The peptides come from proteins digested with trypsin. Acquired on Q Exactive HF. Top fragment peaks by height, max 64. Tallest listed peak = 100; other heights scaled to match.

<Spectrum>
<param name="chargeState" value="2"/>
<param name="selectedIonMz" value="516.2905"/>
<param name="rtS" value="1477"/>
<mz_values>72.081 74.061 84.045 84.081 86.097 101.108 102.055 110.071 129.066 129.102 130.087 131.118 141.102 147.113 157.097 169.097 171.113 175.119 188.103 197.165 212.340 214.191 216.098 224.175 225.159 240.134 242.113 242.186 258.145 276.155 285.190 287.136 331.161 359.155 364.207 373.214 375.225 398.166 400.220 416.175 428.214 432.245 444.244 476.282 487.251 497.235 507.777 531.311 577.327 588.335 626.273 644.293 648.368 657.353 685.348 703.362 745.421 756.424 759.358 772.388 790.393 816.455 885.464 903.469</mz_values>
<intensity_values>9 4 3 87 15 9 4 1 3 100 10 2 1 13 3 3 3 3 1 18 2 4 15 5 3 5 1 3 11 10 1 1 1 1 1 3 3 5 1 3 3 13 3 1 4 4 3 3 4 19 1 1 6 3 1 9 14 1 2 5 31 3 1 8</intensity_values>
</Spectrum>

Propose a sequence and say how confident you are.
1. KLSN(deam)GVGVEK | confident, 99%

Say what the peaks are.
147.113	y1
276.155	y2
375.225	y3
432.245	y4
531.311	y5
588.335	y6
703.362	y7
790.393	y8
903.469	y9
242.186	b2
444.244	b4
657.353	b7
756.424	b8
885.464	b9
129.102	y1-H2O
130.087	y1-NH3
258.145	y2-H2O
685.348	y7-H2O
772.388	y8-H2O
224.175	b2-H2O
225.159	b2-NH3
101.108	a1
214.191	a2
507.777	p-NH3++
359.155	internal SN(deam)GV
72.081	immonium V
84.045	immonium E-H2O
84.081	immonium K-NH3
86.097	immonium L/I
102.055	immonium E

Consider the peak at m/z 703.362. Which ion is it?
Peak at m/z 703.362, assigned y7: the last 7 residues (NGVGVEK), charge 1+.

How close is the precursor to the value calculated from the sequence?
Taking 516.2902 as the calculated m/z, the error equals +0.6 ppm.

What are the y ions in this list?
y1, y2, y3, y4, y5, y6, y7, y8 and y9.